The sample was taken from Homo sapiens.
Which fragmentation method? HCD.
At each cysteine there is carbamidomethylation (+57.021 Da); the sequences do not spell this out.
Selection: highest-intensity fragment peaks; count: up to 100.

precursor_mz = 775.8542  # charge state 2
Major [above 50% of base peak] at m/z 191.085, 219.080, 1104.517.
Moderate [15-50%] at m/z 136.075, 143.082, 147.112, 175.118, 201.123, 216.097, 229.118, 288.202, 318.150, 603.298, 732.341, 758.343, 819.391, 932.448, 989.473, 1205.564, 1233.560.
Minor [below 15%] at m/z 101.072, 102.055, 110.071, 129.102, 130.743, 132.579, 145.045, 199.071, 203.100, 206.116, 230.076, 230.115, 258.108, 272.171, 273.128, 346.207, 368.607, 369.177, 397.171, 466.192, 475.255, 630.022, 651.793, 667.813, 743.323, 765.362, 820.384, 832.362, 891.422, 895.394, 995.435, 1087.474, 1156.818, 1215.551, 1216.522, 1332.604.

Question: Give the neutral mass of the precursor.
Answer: A neutral mass of 1549.694 Da follows from (m/z − 1.00728) × 2.

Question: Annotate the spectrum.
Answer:
101.072 immonium Q
102.055 immonium E
129.102 y1-H2O
147.112 y1
191.085 a2
201.123 int LS
219.080 b2
229.118 int VE
230.115 int EQ-CO
258.108 int EQ
318.150 b3
346.207 y3
475.255 y4
603.298 y5
732.341 y6
819.391 y7
989.473 y9
1087.474 y10-NH3
1104.517 y10
1215.551 y11-H2O
1216.522 y11-NH3
1233.560 y11
1332.604 y12

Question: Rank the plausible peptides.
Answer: SMVEN[+0.9840]GLSEQEAQK (0.99)